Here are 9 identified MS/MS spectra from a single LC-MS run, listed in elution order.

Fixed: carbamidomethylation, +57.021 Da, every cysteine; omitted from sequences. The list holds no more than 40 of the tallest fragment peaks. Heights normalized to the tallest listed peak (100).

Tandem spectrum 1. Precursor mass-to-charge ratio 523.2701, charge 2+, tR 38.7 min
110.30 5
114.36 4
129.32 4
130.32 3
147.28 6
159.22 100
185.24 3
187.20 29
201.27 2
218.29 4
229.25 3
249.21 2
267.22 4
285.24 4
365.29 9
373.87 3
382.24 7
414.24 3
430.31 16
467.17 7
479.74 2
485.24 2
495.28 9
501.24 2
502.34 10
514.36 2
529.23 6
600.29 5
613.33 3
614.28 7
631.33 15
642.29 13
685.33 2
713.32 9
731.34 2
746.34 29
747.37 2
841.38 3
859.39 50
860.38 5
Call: SVLDEHFAK
Posterior probability: 0.99
Modifications: none
Intensity explained: 76%
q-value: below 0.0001
Fragment annotation:
- 110.30: imm(H)
- 147.28: y1
- 159.22: a2
- 187.20: b2
- 218.29: y2
- 365.29: y3
- 373.87: y6^2
- 430.31: y7^2
- 479.74: y8^2
- 485.24: y4-17
- 502.34: y4
- 613.33: y5-18
- 614.28: y5-17
- 631.33: y5
- 746.34: y6
- 747.37: y6 M+1
- 841.38: y7-18
- 859.39: y7
- 860.38: y7 M+1

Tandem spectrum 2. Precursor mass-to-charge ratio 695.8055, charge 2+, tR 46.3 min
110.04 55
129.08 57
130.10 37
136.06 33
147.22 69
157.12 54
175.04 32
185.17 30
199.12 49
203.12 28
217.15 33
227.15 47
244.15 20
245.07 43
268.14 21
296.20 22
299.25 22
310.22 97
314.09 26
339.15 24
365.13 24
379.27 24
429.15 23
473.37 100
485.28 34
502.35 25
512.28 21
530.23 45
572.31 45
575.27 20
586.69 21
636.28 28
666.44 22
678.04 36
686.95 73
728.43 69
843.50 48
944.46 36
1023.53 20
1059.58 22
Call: EDSDTDGVVYYK
Posterior probability: 0.99
Modifications: none
Intensity explained: 58%
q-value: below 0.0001
Fragment annotation:
- 129.08: y1-18
- 136.06: imm(Y)
- 147.22: y1
- 217.15: a2
- 227.15: b2-18
- 245.07: b2
- 310.22: y2
- 314.09: b3-18
- 365.13: y6^2
- 429.15: b4-18
- 473.37: y3
- 530.23: b5-18 or y9^2
- 572.31: y4
- 686.95: precursor-18^2
- 728.43: y6
- 843.50: y7
- 944.46: y8
- 1059.58: y9

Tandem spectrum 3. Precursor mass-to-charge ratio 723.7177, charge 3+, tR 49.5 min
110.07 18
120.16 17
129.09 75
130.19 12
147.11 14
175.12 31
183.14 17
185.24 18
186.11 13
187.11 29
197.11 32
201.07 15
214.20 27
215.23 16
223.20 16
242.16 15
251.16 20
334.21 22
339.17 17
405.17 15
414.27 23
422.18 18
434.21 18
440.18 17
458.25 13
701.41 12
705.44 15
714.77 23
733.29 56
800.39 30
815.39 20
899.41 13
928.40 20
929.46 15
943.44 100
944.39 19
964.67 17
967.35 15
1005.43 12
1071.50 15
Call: QLNTLGQDDIKPIPSDMKR
Posterior probability: 0.90
Modifications: none
Intensity explained: 41%
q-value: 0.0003
Protein: Uncharacterized protein (SPN3US_0254, G5DEZ7)
Fragment annotation:
- 175.12: y1
- 214.20: a2
- 242.16: b2
- 339.17: b3-17
- 434.21: y3
- 440.18: b4-17
- 733.29: y6
- 800.39: y14^2
- 943.44: y8
- 944.39: y8 M+1
- 964.67: y17^2
- 967.35: b9-18
- 1071.50: y9

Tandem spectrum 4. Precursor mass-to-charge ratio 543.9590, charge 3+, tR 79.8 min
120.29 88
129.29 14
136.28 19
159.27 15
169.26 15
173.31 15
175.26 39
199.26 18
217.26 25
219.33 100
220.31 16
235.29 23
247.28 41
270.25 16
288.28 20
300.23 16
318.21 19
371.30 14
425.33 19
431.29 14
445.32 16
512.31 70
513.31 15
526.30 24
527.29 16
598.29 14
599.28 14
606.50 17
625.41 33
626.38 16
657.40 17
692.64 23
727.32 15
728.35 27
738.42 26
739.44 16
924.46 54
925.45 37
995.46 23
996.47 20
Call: VFATDTAGELLSHLR
Posterior probability: 0.99
Modifications: none
Intensity explained: 69%
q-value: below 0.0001
Fragment annotation:
- 120.29: imm(F)
- 175.26: y1
- 219.33: a2
- 247.28: b2
- 270.25: y2-18
- 288.28: y2
- 300.23: b3-18
- 318.21: b3
- 425.33: y3
- 512.31: y4
- 513.31: y4 M+1
- 606.50: y11^2
- 625.41: y5
- 626.38: y5 M+1
- 692.64: y13^2
- 728.35: b14^2
- 738.42: y6
- 739.44: y6 M+1
- 924.46: y8
- 925.45: y8 M+1
- 995.46: y9

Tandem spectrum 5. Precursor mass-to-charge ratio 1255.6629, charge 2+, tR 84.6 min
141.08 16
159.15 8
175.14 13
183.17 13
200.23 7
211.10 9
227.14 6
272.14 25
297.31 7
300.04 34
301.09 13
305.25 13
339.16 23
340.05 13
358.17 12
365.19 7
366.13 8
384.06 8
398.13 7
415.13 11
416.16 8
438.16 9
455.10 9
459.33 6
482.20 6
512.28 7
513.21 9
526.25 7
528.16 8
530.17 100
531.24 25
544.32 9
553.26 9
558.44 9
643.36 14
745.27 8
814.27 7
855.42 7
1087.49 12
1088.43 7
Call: LWLDEPLQVDTLSQQTLPQGTK
Posterior probability: 0.90
Modifications: none
Intensity explained: 53%
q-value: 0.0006
Fragment annotation:
- 159.15: imm(W)
- 272.14: a2
- 300.04: b2
- 305.25: y3
- 415.13: y4-18
- 512.28: y5-18
- 513.21: y5-17
- 528.16: b4
- 530.17: y5
- 531.24: y5 M+1
- 643.36: y6
- 855.42: y8-17
- 1087.49: y10
- 1088.43: y10 M+1

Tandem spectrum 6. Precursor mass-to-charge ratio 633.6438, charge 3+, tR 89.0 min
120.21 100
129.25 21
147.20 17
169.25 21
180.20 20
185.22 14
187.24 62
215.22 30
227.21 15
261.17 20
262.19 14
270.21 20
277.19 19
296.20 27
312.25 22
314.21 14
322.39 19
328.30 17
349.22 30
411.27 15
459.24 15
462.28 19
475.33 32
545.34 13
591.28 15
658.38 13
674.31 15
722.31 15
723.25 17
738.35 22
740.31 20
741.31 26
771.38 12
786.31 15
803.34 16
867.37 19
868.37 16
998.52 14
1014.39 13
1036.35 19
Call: TIIM[Oxidation]PVDVFEM[Oxidation]ELSDK
Posterior probability: 0.99
Modifications: oxidation on M4 and oxidation on M11
Intensity explained: 53%
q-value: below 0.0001
Fragment annotation:
- 120.21: imm(F)
- 129.25: y1-18
- 147.20: y1
- 187.24: a2
- 215.22: b2
- 262.19: y2
- 296.20: y5^2
- 328.30: b3
- 349.22: y3
- 462.28: y4
- 475.33: b4
- 591.28: y5
- 738.35: y6
- 786.31: y13^2 or b7
- 867.37: y7
- 1014.39: y8

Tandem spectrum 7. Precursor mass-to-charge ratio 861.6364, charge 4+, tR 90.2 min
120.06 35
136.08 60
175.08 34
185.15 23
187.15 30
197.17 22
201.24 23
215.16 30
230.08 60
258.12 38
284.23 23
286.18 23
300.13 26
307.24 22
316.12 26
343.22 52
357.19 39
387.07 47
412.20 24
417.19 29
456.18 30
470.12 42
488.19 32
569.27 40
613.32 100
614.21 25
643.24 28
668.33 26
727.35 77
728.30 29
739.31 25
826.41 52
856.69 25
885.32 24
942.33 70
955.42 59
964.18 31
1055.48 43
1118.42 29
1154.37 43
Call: NDLSYAGNFLNM[Oxidation]M[Oxidation]FSTPCETYEVNPVLER
Posterior probability: 0.90
Modifications: oxidation on M12 and oxidation on M13
Intensity explained: 50%
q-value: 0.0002
Fragment annotation:
- 120.06: imm(F)
- 136.08: imm(Y)
- 175.08: y1
- 230.08: b2
- 286.18: y2-18
- 307.24: y5^2
- 343.22: b3
- 412.20: b4-18
- 417.19: y3
- 613.32: y5
- 614.21: y5 M+1
- 727.35: y6
- 728.30: y6 M+1
- 826.41: y7
- 955.42: y8
- 1118.42: y18^2 or y9
- 1154.37: b20-18^2

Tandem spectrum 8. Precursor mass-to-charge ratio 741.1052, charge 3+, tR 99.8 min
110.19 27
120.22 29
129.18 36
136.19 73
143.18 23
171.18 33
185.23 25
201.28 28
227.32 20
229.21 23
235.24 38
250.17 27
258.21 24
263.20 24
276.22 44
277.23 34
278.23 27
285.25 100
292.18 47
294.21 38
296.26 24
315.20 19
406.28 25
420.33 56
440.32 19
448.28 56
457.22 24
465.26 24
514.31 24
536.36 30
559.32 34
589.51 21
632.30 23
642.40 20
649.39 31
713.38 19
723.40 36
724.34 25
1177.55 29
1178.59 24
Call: DLVHAIPLYAIKQGLLTVEK
Posterior probability: 0.90
Modifications: none
Intensity explained: 28%
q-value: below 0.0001
Fragment annotation:
- 110.19: imm(H)
- 129.18: y1-18
- 136.19: imm(Y)
- 201.28: a2
- 229.21: b2
- 258.21: y2-18
- 276.22: y2
- 465.26: b4
- 536.36: b5
- 589.51: y5
- 649.39: b6

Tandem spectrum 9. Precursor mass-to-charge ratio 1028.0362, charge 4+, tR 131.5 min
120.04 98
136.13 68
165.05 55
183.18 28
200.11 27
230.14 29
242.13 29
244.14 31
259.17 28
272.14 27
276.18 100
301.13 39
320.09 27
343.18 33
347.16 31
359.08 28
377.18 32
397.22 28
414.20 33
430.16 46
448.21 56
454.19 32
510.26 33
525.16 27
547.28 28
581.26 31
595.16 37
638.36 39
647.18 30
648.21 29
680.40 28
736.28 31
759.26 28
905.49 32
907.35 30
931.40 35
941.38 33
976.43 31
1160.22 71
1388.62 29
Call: FQTAFAQLADNLQSALAPILADHHFPAMLTAEQVSTLK
Posterior probability: 0.90
Modifications: none
Intensity explained: 45%
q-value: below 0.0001
Fragment annotation:
- 120.04: imm(F)
- 242.13: y2-18
- 259.17: b2-17
- 276.18: b2
- 359.08: b3-18
- 377.18: b3
- 430.16: b4-18 or y4-18
- 448.21: y4 or b4
- 547.28: y5
- 595.16: b5
- 905.49: y16^2
- 907.35: b8
- 976.43: y9
- 1160.22: y21^2
- 1388.62: y13

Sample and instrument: Species sampled: Salmonella phage SPN3US. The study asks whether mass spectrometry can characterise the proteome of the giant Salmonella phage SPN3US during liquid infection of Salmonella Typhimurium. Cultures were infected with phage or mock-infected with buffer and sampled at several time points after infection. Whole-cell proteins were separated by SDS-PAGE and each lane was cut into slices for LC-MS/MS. Sample conditions: material: cells; medium: M9CA medium with glucose. The enzyme used for digestion was trypsin. Acquisition instrument: Orbitrap Fusion Lumos. Fragments were measured at unit resolution, so match them within 0.5 m/z.